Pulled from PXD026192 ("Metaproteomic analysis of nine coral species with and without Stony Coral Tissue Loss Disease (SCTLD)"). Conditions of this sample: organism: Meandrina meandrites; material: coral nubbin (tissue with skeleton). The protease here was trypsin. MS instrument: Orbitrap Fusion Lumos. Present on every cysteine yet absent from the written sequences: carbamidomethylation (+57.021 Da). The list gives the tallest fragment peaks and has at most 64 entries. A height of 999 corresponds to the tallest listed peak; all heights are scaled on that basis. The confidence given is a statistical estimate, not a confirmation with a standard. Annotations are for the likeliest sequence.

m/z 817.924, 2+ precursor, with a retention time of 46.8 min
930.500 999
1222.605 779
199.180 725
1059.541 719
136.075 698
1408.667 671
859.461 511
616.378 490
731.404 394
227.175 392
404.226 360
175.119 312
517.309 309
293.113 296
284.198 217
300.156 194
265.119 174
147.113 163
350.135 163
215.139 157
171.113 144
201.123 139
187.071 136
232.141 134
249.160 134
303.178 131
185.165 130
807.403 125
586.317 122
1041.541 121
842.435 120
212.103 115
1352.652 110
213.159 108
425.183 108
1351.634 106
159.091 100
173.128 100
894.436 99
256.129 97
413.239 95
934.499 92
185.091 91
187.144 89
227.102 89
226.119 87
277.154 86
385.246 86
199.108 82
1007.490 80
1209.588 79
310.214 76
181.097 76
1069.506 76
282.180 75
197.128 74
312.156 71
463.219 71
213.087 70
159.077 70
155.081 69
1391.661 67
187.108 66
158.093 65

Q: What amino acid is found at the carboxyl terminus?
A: That is arginine (R).

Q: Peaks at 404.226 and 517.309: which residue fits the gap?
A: Gap 113.083: leucine or isoleucine (L/I), residue mass 113.084.

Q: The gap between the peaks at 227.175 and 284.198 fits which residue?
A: The two peaks differ by 57.023; this matches glycine (G), residue mass 57.021.

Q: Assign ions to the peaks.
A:
- 136.075: immonium Y
- 158.093: y1-17
- 159.077: internal GE-28
- 171.113: internal LG
- 175.119: y1
- 185.165: internal VI-28
- 187.071: internal GE
- 187.144: internal IT-28
- 197.128: internal IT-18
- 199.180: a2
- 213.159: internal VI
- 215.139: internal IT
- 227.175: b2
- 232.141: y2
- 265.119: internal EY-28
- 284.198: b3
- 293.113: internal EY
- 300.156: internal LGE
- 303.178: y3
- 350.135: internal GEY
- 385.246: a4
- 404.226: y4
- 413.239: b4
- 463.219: internal LGEY
- 517.309: y5
- 616.378: y6
- 731.404: y7
- 842.435: y8-17
- 859.461: y8
- 930.500: y9
- 1041.541: y10-18
- 1059.541: y10
- 1222.605: y11
- 1408.667: y13

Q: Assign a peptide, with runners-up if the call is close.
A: LLGEYEAQDVITAGR 99%

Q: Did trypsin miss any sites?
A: No missed cleavages.

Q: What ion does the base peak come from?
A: The ion observed at m/z 930.500 is y9. It represents the last 9 residues (AQDVITAGR), charge 1+.

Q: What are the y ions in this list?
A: y1, y2, y3, y4, y5, y6, y7, y8, y9, y10, y11 and y13.